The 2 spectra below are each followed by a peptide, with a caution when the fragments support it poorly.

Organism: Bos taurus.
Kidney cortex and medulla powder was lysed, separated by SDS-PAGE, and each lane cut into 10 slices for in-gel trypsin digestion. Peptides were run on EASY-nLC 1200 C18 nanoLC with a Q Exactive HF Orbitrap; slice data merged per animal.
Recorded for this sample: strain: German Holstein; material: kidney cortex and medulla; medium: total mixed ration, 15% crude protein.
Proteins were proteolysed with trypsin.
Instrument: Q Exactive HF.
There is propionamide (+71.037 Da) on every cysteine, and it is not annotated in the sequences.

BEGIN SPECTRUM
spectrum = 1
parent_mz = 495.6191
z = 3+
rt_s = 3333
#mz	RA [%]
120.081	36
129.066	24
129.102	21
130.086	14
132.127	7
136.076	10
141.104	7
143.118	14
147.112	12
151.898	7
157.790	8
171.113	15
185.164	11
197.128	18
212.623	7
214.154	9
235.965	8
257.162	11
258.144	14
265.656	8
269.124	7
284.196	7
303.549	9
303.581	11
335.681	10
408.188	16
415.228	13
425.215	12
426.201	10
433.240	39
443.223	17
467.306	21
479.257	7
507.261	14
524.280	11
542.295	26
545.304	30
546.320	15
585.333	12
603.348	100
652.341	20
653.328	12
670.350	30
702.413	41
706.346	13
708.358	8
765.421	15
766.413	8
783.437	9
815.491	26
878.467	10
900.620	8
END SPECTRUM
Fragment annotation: 129.102 y1-H2O; 130.086 y1-NH3; 143.118 int LG-CO; 147.112 y1; 171.113 int LG; 214.154 a2; 257.162 y2-H2O; 258.144 y2-NH3; 415.228 y4-H2O; 425.215 b5-H2O; 426.201 b5-NH3; 433.240 y4; 443.223 b5; 524.280 b6-H2O; 542.295 b6; 546.320 y5; 585.333 y6-H2O; 603.348 y6; 652.341 b7-H2O; 653.328 b7-NH3; 670.350 b7; 702.413 y7; 765.421 b8-H2O; 766.413 b8-NH3; 783.437 b8; 815.491 y8
Match: QLGGSVQLVGIGTQK
ID confidence: 75%
Other candidates: other, 25%

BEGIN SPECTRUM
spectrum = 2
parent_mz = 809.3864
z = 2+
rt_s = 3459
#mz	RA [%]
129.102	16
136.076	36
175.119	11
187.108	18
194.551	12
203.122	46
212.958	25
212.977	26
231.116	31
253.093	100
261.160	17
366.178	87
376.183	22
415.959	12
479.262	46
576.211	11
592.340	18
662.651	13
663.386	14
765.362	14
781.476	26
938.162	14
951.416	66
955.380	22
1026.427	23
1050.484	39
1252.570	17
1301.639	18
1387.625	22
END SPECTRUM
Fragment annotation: 129.102 y1-H2O; 187.108 y2-NH3; 253.093 b2; 261.160 y3; 366.178 b3; 376.183 y4; 479.262 b4; 592.340 b5; 663.386 b6; 955.380 y9; 1026.427 y10; 1252.570 y12
Match: DHLLLATM(ox)EAMN(deam)GGK
ID confidence: 55%
Other candidates: DHLLLATMEAM(ox)N(deam)GGK, 40%
The doubt is over which residue is modified.